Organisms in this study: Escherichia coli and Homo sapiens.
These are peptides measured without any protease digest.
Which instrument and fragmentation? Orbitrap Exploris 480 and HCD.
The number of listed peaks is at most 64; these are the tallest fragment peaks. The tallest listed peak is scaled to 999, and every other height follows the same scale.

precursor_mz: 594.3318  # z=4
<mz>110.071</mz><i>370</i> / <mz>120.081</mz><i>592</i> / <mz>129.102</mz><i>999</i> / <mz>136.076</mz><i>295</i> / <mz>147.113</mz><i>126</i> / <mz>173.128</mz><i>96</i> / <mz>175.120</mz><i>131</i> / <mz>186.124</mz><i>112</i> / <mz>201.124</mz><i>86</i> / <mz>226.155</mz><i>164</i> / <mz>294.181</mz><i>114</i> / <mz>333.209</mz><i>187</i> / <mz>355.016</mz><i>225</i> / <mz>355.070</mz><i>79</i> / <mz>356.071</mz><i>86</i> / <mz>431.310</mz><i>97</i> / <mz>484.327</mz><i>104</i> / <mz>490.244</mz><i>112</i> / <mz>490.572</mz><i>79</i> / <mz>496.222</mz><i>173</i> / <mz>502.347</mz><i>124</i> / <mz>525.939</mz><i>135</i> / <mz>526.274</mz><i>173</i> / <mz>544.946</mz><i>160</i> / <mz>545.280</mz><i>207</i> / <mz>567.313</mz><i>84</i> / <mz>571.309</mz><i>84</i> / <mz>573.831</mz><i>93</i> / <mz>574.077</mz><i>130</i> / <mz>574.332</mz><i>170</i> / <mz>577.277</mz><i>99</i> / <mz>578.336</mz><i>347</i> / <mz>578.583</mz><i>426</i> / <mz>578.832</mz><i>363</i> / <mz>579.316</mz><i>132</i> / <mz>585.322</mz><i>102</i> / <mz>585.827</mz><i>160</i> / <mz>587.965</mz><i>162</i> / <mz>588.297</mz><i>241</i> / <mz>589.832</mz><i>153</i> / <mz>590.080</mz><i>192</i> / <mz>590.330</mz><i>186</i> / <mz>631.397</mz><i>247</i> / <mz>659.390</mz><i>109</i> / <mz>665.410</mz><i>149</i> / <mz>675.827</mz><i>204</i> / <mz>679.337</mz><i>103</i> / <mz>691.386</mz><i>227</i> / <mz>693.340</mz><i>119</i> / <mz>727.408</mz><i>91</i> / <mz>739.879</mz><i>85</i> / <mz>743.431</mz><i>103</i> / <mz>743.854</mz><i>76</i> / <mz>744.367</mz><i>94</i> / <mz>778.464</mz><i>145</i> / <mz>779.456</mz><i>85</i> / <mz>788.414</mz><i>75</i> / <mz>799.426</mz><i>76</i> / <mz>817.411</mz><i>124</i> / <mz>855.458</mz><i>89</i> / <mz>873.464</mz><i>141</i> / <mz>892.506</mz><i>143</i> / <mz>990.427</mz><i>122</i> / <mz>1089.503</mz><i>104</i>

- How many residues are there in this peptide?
  It has 19 residues.

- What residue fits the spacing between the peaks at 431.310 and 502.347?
  Spacing 71.037 -> alanine (A), residue mass 71.037.

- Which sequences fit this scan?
  TRILFFNTPKKM[Oxidation]TDYAKKR (confident)

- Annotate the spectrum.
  {"imm. F": 120.08, "imm. Y": 136.08, "y_1": 175.12, "b_3++": 186.12, "y_5++": 333.21, "y_3": 431.31, "b_4": 484.33, "y_4": 502.35, "p-CH4SO++++": 578.34, "p-CH4SO++++ isotope": 578.58, "p-CH4SO++++ 2nd isotope": 578.83, "p-H2O++++": 589.83, "p-NH3++++": 590.08, "p-NH3++++ isotope": 590.33, "b_5": 631.40, "y_11-CH4SO++": 659.39, "y_5": 665.41, "y_11++": 691.39, "b_6": 778.46, "b_14++": 855.46, "b_7": 892.51}

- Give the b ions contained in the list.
  b3, b4, b5, b6, b7 and b14.